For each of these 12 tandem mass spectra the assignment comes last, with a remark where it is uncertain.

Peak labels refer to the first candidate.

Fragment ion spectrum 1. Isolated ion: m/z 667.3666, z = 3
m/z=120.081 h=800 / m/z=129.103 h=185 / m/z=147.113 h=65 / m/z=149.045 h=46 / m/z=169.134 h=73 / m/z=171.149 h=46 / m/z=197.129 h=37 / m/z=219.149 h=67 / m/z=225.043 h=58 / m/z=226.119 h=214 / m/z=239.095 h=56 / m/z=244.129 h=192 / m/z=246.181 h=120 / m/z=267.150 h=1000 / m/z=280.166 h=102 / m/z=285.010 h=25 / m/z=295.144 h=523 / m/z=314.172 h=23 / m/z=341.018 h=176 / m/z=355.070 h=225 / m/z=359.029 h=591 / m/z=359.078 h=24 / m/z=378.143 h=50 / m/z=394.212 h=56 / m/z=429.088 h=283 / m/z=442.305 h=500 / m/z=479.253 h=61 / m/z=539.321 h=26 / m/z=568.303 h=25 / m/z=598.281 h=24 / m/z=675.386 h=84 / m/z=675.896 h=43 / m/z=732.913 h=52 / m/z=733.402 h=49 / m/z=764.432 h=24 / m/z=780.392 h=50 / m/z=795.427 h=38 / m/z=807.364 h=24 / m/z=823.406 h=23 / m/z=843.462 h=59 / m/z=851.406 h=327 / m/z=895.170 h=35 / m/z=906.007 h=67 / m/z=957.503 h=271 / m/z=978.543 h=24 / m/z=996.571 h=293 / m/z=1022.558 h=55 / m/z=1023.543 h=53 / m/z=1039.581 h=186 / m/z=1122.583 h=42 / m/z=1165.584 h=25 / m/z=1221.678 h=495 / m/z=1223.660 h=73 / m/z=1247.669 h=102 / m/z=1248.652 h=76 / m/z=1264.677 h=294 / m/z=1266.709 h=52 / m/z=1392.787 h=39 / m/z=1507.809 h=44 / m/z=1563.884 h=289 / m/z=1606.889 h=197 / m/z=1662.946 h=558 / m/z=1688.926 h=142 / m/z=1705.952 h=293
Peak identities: 147.11 (y1), 246.18 (y2), 442.31 (y4), 843.46 (y7), 1039.58 (y9), 1264.68 (y11), 1392.79 (y12), 1507.81 (y13), 1606.89 (y14), 1705.95 (y15), 295.14 (b2), 394.21 (b3), 129.10 (y1-H2O), 539.32 (y5-H2O), 1022.56 (y9-NH3), 1247.67 (y11-NH3), 795.43 (y14-NH3++), 1688.93 (y15-NH3), 267.15 (a2), 169.13 (internal-PV-CO), 197.13 (internal-PV), 226.12 (internal-PQ), 244.13 (internal-DK), 314.17 (internal-VVD), 598.28 (internal-PVDK[Carbamyl]D), 120.08 (imm. F)
Assignment: FFVVDKPQPVDK[Carbamyl]DPVVK
P(correct): 90%

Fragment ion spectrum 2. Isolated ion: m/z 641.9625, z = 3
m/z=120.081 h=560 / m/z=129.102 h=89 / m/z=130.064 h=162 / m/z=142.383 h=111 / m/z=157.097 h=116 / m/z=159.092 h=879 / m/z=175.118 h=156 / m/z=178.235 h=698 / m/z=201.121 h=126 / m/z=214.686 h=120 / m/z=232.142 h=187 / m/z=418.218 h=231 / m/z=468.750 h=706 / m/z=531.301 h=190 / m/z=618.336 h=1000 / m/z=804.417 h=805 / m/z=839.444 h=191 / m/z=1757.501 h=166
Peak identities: 175.12 (y1), 232.14 (y2), 418.22 (y3), 531.30 (y4), 618.34 (y5), 804.42 (y6), 201.12 (internal-SL), 159.09 (imm. W)
Assignment: VSTSSN[Deamidated]GEEDLWSLWGR
P(correct): 90%

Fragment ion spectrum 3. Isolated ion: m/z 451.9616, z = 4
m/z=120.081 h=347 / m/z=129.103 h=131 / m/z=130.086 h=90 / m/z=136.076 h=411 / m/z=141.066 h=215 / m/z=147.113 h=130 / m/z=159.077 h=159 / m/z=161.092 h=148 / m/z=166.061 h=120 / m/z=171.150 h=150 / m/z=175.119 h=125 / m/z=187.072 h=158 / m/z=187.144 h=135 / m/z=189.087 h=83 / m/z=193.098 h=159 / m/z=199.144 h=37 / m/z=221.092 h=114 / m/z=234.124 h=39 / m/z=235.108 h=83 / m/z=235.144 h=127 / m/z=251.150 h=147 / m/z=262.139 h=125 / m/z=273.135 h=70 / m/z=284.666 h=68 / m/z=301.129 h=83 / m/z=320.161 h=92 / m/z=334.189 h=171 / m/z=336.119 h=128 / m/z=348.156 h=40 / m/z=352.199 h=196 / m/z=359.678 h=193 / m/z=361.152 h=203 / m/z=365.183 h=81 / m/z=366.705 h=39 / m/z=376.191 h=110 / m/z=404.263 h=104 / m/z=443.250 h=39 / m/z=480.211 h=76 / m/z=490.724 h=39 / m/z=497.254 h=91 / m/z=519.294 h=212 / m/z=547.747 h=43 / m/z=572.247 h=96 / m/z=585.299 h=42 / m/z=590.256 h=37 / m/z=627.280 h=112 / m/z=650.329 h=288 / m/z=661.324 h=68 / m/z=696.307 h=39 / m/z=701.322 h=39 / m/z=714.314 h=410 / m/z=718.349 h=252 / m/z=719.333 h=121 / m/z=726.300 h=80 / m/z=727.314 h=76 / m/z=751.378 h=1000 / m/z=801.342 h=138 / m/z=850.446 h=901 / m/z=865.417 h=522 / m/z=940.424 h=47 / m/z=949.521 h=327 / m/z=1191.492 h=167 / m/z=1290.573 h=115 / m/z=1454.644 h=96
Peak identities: 147.11 (y1), 262.14 (y2), 661.32 (y5), 718.35 (y6), 359.68 (y6++), 865.42 (y7), 490.72 (y8++), 547.75 (y10++), 1191.49 (y11), 1290.57 (y12), 727.31 (y13++), 352.20 (b3), 940.42 (b9), 129.10 (y1-H2O), 130.09 (y1-NH3), 701.32 (y6-NH3), 334.19 (b3-H2O), 497.25 (b4-H2O), 187.14 (a2), 120.08 (imm. F), 136.08 (imm. Y)
Assignment: TIHYVD[Dehydrated]GGDFGNREDK
P(correct): 80%
Could also be: something else (confidence 20%)

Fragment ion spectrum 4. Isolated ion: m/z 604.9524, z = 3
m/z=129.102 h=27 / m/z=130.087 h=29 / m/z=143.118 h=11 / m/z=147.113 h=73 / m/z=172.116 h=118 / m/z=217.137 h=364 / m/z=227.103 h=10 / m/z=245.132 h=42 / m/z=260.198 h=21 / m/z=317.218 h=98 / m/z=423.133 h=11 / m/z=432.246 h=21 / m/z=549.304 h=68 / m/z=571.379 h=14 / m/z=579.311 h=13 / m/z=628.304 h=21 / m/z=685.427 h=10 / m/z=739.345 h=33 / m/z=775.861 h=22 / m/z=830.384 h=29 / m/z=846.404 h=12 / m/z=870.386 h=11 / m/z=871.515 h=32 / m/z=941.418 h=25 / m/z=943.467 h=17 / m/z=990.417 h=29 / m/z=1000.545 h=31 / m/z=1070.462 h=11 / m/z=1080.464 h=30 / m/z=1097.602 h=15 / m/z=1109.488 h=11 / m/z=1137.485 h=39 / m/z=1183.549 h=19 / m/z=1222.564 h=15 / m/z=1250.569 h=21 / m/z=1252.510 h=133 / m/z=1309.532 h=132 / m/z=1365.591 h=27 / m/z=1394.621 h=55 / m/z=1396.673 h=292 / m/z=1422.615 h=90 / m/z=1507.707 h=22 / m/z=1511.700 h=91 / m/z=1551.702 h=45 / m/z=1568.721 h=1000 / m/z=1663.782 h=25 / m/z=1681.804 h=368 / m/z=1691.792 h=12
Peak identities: 147.11 (y1), 260.20 (y2), 317.22 (y3), 432.25 (y4), 579.31 (y5), 739.35 (y6), 870.39 (y7), 941.42 (y8), 1070.46 (y9), 1183.55 (y10), 1396.67 (y12), 1511.70 (y13), 1568.72 (y14), 1681.80 (y15), 245.13 (b2), 943.47 (b9), 129.10 (y1-H2O), 130.09 (y1-NH3), 1551.70 (y14-NH3), 775.86 (y14-H2O++), 1663.78 (y15-H2O), 217.14 (a2), 423.13 (internal-C[Carbamidomethyl]FD)
Assignment: MLGN[Deamidated]GRLEAMC[Carbamidomethyl]FDGIK
P(correct): 98%

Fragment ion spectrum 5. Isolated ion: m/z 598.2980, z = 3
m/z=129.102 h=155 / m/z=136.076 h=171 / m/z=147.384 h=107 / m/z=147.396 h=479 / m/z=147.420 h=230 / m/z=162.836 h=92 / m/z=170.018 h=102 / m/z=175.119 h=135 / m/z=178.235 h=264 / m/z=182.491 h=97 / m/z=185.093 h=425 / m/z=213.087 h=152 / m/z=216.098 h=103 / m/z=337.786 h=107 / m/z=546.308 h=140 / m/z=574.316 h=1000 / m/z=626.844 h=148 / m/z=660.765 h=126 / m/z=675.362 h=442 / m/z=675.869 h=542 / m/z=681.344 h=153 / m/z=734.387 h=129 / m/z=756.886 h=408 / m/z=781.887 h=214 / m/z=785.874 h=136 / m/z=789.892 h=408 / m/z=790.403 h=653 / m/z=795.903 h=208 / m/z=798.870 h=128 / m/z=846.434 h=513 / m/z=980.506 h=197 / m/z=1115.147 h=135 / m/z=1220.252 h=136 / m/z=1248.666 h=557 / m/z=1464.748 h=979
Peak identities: 175.12 (y1), 546.31 (y4), 574.32 (y9++), 1248.67 (y10), 675.36 (y11++), 1464.75 (y12), 789.89 (y13++), 213.09 (b2), 185.09 (a2), 216.10 (internal-TN), 136.08 (imm. Y), 675.87 (y11++ isotope)
Assignment: DPNDTTPIYIDTNRR picked at isotope +2
P(correct): 99%

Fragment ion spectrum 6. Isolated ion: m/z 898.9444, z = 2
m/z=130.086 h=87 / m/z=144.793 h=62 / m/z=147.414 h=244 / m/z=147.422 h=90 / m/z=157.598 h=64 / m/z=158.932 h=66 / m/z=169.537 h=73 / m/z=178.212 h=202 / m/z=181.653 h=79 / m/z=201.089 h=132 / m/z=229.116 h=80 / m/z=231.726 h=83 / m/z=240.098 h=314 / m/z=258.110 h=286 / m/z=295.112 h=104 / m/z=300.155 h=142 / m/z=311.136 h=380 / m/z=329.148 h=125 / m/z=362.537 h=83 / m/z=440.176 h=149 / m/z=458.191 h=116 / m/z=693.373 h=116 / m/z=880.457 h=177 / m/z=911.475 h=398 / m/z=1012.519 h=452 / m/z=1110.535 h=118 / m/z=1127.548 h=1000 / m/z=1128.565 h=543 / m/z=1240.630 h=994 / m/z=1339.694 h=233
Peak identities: 693.37 (y6), 911.48 (y8), 1012.52 (y9), 1127.55 (y10), 1240.63 (y11), 1339.69 (y12), 258.11 (b2), 329.15 (b3), 458.19 (b4), 1110.54 (y10-NH3), 240.10 (b2-H2O), 311.14 (b3-H2O), 440.18 (b4-H2O), 201.09 (internal-AE), 300.16 (internal-AEV)
Assignment: EQAEVLN[Deamidated]TFAGNIAYR
P(correct): 99%

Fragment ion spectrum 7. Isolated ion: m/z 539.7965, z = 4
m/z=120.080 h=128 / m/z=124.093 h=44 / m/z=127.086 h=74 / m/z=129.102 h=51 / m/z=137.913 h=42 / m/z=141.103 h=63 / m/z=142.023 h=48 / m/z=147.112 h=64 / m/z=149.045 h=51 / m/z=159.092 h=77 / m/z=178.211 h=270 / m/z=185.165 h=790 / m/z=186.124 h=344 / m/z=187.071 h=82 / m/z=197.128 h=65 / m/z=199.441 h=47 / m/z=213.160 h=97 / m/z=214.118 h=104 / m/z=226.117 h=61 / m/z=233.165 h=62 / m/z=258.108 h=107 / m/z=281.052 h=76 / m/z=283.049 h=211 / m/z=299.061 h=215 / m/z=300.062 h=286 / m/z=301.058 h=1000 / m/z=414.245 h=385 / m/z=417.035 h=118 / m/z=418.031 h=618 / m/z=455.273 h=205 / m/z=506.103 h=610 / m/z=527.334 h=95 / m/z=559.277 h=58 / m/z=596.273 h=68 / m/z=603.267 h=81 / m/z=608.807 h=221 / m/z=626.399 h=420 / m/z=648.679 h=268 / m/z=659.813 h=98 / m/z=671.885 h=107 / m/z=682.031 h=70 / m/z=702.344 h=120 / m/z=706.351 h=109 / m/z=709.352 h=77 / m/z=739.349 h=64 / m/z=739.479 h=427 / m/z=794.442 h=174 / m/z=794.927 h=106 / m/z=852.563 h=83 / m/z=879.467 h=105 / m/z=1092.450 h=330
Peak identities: 414.25 (y4), 527.33 (y5), 626.40 (y6), 739.48 (y7), 852.56 (y8), 671.89 (y12++), 879.47 (y16++), 648.68 (y18+++), 213.16 (b2), 709.35 (b13++), 185.17 (a2), 258.11 (internal-GEA)
Assignment: LVGEAVNMHN[Deamidated]THIIVIPAAR
P(correct): 70%
Could also be: LVGEAVN[Deamidated]MHNTHIIVIPAAR (confidence 10%); something else (confidence 20%)

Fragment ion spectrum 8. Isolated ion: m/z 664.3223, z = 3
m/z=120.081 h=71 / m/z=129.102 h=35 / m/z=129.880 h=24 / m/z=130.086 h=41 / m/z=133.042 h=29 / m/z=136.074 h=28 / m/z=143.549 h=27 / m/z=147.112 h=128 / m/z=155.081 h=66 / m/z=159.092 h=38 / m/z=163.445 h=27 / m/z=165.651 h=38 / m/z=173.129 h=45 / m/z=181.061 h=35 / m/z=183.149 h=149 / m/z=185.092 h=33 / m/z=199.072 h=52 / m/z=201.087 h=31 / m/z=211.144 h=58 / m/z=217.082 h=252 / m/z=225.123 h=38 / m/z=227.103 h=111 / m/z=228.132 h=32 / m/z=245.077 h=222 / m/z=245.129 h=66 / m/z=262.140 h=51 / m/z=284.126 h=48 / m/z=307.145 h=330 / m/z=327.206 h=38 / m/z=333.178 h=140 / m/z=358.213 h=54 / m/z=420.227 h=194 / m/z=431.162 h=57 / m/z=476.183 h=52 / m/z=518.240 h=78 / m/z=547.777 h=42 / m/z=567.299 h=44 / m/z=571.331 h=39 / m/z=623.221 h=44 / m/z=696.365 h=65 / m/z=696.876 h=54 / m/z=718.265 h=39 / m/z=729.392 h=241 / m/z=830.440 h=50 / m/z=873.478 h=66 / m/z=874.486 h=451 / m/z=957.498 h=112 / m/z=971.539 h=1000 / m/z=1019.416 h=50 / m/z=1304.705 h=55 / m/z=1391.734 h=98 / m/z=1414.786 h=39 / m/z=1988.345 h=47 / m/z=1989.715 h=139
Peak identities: 147.11 (y1), 307.15 (y2), 420.23 (y3), 567.30 (y4), 874.49 (y7), 971.54 (y8), 476.18 (b4), 1019.42 (b9), 129.10 (y1-H2O), 130.09 (y1-NH3), 173.13 (a2), 155.08 (internal-GP), 183.15 (internal-PL-CO), 211.14 (internal-PL), 227.10 (internal-PE), 245.13 (internal-PF), 284.13 (internal-GPE), 358.21 (internal-LPF), 431.16 (internal-M[Oxidation]GPE), 518.24 (internal-PFLC[Carbamidomethyl]), 120.08 (imm. F), 133.04 (imm. C(cam))
Assignment: ISDC[Carbamidomethyl]LM[Oxidation]GPEPPLPFLC[Carbamidomethyl]K picked at isotope +1
P(correct): 85%
Could also be: something else (confidence 15%)

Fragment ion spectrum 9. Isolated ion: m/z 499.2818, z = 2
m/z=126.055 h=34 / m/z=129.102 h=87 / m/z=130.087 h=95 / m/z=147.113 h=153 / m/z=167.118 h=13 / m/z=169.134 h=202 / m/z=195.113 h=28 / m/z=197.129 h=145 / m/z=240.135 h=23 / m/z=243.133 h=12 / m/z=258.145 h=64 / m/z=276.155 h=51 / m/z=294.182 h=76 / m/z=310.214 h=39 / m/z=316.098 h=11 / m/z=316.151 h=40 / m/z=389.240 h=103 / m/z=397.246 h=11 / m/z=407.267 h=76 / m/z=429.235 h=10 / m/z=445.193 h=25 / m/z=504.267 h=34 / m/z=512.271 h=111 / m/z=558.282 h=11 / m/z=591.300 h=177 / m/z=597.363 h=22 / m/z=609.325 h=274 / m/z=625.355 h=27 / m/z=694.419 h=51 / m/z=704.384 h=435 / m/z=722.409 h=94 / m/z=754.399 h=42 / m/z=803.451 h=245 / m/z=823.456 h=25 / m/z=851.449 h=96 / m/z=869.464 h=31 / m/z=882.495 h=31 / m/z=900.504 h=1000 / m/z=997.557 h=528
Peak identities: 147.11 (y1), 276.16 (y2), 389.24 (y3), 504.27 (y4), 591.30 (y5), 704.38 (y6), 803.45 (y7), 900.50 (y8), 195.11 (b2), 294.18 (b3), 407.27 (b4), 609.33 (b6), 722.41 (b7), 851.45 (b8), 129.10 (y1-H2O), 130.09 (y1-NH3), 258.15 (y2-H2O), 882.50 (y8-H2O), 167.12 (a2), 694.42 (a7), 823.46 (a8), 997.56 (prec), 169.13 (internal-PV-CO), 197.13 (internal-PV), 243.13 (internal-LE), 310.21 (internal-PVL), 316.15 (internal-LSD), 397.25 (internal-PVLS), 429.24 (internal-LSDL), 445.19 (internal-SDLE), 512.27 (internal-PVLSD), 625.36 (internal-PVLSDL)
Assignment: PPVLSDLEK
P(correct): 99%

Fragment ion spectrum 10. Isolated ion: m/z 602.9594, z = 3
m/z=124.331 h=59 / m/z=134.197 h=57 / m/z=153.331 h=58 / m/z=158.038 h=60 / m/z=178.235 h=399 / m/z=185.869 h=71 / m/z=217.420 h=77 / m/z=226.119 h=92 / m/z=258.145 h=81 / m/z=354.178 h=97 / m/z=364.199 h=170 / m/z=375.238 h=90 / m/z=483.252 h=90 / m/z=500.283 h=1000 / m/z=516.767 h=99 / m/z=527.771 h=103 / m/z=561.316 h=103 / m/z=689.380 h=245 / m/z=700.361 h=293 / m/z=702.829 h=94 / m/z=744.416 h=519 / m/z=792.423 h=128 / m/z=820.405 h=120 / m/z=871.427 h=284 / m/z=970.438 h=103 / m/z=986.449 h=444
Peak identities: 500.28 (y4), 700.36 (y6), 871.43 (y8), 986.45 (y9), 561.32 (b4), 689.38 (b5), 820.41 (b6), 258.15 (y2-NH3), 483.25 (y4-NH3), 792.42 (a6), 226.12 (internal-PQ), 354.18 (internal-PQQ)
Assignment: RKFEQMN[Deamidated]GNAEPQQK picked at isotope +1
P(correct): 85%
Could also be: something else (confidence 15%)

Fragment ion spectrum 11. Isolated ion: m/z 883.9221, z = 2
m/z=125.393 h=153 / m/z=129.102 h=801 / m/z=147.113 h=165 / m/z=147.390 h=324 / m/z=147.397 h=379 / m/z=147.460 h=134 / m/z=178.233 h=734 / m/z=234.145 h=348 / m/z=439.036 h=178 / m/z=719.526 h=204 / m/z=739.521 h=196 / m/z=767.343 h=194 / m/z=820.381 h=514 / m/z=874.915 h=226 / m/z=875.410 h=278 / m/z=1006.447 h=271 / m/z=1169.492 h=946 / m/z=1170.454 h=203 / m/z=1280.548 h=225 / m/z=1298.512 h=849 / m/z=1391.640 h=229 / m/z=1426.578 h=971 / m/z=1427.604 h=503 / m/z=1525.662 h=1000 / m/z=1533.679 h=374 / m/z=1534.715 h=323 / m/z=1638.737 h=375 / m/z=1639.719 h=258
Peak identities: 147.11 (y1), 234.15 (y2), 1169.49 (y10), 1298.51 (y11), 1426.58 (y12), 1525.66 (y13), 1638.74 (y14), 1533.68 (b13), 767.34 (b13++), 129.10 (y1-H2O), 874.92 (prec-H2O++), 875.41 (prec-NH3++)
Assignment: KLVQEYFSWSGADSK, carrying a sodium ion in place of a proton (+21.982 Da) at an undetermined site
P(correct): 90%

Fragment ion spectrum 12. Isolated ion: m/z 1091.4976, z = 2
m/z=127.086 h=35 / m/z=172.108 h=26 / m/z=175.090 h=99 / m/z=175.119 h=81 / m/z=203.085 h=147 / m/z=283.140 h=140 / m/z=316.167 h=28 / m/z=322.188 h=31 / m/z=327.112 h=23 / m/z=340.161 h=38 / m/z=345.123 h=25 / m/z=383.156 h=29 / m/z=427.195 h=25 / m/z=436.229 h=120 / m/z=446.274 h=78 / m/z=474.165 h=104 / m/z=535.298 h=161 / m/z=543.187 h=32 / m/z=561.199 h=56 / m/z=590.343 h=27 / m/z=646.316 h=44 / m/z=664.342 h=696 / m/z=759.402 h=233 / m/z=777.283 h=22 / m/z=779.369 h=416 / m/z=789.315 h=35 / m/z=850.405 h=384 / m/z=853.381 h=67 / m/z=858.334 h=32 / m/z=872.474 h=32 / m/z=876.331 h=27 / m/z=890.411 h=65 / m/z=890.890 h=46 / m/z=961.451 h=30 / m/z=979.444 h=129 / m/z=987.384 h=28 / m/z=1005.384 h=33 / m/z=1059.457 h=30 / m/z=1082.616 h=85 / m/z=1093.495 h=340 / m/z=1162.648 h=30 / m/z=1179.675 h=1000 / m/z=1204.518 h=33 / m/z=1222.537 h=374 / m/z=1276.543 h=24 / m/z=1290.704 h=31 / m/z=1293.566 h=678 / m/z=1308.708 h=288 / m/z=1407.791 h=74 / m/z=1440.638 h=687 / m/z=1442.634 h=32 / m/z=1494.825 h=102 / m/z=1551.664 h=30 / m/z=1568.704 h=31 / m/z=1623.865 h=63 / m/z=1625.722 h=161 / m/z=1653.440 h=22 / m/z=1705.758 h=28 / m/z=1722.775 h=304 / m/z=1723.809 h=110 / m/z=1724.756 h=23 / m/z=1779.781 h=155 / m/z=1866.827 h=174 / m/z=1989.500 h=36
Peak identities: 175.12 (y1), 322.19 (y2), 436.23 (y3), 535.30 (y4), 664.34 (y5), 779.37 (y6), 850.41 (y7), 979.44 (y8), 1093.50 (y9), 1222.54 (y10), 1293.57 (y11), 1440.64 (y12), 1568.70 (y13), 1625.72 (y14), 1722.78 (y15), 1779.78 (y16), 890.41 (y16++), 1866.83 (y17), 203.09 (b2), 316.17 (b3), 961.45 (y8-H2O), 1204.52 (y10-H2O), 1276.54 (y11-NH3), 1551.66 (y13-NH3), 1705.76 (y15-NH3), 853.38 (y15-NH3++), 175.09 (a2), 283.14 (internal-PGQ), 340.16 (internal-GPGQ)
Assignment: AMLSGPGQFAENEAN[Deamidated]EVNFR
P(correct): 99%

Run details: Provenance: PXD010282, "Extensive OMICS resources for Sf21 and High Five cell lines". Species in the dataset: Spodoptera frugiperda and Trichoplusia ni. Proteogenomic resource study building genome assemblies and gene predictions for the insect cell lines Sf21 (Spodoptera frugiperda) and High Five (Trichoplusia ni). Deep proteomes of each cell line were acquired to validate predicted genes; there is no experimental treatment. The proteins had been digested by trypsin. Charge deconvolution was applied to those fragments whose charge was readable.